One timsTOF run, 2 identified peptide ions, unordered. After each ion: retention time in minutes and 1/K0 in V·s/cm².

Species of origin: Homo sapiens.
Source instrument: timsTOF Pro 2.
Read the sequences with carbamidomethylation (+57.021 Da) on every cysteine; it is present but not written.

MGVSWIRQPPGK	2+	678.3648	25.7	1.089
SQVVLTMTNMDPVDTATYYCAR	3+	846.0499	36.5	1.095